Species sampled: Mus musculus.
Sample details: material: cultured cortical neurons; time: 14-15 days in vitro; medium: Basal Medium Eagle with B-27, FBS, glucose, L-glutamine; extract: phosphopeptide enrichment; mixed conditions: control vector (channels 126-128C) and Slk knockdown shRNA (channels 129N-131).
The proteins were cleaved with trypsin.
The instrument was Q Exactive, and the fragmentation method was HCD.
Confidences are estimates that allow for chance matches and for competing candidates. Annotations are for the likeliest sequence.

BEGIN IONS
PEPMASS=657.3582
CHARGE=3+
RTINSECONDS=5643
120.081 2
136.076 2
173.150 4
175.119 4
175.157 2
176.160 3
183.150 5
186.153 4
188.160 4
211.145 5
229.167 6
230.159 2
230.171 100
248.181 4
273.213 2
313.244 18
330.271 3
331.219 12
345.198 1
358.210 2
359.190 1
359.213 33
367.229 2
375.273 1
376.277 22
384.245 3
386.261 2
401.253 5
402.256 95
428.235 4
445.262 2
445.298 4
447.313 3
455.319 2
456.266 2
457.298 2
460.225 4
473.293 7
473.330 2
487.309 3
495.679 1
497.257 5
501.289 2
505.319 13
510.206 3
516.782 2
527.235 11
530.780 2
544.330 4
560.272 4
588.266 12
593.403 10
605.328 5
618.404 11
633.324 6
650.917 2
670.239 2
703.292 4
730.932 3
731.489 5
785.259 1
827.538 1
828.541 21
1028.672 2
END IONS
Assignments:
230.17: tag ion
331.22: a1+
359.21: b1+
376.28: y1+
487.31: y2-H2O+
505.32: y2+
510.21: b2+
593.40: y6++
618.40: y3+
633.32: internal C[+57.0215]DK[+229.1629]
650.92: y7++
670.24: b3+
730.93: y8++
731.49: y4+
785.26: b4+
828.54: y5+
Possible sequences:
1. [+229.1629]-EC[+47.9847]C[+57.0215]DK[+229.1629]PLLEK[+229.1629] (confidence 0.90)
Mods: a TMT 6/10/11-plex tag on the N-terminus, trioxidation on C2, carbamidomethylation on C3, a TMT 6/10/11-plex tag on K5 and a TMT 6/10/11-plex tag on K10 | Molecular formula: C75[13C]12H147N16[15N]3O27S2 | Monoisotopic mass: 1969.0469 Da | Mass error: +3.0 ppm | Matched intensity: 48% | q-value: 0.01 | Source protein: Albumin (ALB, P02769) | Taxon: Bos taurus | Order taken from the database: none